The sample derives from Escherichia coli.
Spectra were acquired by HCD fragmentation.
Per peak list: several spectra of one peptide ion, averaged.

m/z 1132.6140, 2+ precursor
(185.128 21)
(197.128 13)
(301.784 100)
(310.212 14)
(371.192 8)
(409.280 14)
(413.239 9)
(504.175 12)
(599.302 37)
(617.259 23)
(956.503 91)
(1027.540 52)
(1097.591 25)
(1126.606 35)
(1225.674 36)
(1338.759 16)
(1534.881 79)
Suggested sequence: ALIDADMPVIVVAPNNELLEK, fairly confident, 90%
Formula: C101H170N24O32S
Monoisotopic mass: 2263.2134 Da
Matched intensity: 71%
Fragment annotation: 956.503 y8; 1534.881 y14; 1027.540 y9; 599.302 b6; 1225.674 y11; 1126.606 y10; 185.128 b2; 1338.759 y12; 310.212 internal PVI; 409.280 internal PVIV; 197.128 internal PV; 413.239 b4